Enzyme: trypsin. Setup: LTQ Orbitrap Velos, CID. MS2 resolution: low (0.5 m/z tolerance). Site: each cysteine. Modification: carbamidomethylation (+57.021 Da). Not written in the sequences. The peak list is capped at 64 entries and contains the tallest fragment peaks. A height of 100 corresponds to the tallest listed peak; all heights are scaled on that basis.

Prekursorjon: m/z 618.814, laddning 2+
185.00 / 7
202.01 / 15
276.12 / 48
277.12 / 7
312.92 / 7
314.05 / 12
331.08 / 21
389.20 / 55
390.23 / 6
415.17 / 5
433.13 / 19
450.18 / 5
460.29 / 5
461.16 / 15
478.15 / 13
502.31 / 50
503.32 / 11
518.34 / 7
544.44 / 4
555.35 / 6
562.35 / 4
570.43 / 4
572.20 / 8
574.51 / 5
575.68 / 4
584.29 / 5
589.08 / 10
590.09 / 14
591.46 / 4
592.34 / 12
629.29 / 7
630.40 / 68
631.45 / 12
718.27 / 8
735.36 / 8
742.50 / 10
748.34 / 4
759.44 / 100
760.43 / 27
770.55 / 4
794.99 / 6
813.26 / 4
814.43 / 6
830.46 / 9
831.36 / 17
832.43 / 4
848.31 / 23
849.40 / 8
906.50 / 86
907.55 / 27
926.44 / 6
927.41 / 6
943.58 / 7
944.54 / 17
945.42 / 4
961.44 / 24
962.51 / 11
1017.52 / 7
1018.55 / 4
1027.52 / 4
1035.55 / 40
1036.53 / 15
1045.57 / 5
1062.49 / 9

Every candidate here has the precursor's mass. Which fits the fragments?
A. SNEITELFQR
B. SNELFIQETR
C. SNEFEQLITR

Answer: C, SNEFEQLITR. How many b and y ions match? 8 for A, 11 for B and 16 for C.

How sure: high
Annotation: y(6) at 759.44; y(7) at 906.50; y(5) at 630.40; y(3) at 389.20; y(4) at 502.31; y(2) at 276.12; y(8) at 1035.55; y(6) isotope at 760.43; y(7) isotope at 907.55; b(8) at 961.44; b(7) at 848.31; b(3) at 331.08; b(7)-NH3 at 831.36; b(4)-NH3 at 461.16; b(2) at 202.01; y(8) isotope at 1036.53; b(5)-NH3 at 590.09; b(4) at 478.15; y(5) isotope at 631.45; b(3)-NH3 at 314.05; y(4) isotope at 503.32; b(8) isotope at 962.51; b(9) at 1062.49; b(6)-NH3 at 718.27; b(6) at 735.36; b(7) isotope at 849.40; y(8)-H2O at 1017.52; b(2)-NH3 at 185.00; y(8)^2+ at 518.34; y(3) isotope at 390.23; a(4) at 450.18; b(9)-NH3 at 1045.57; b(4)-H2O at 460.29; b(7)-NH3 isotope at 832.43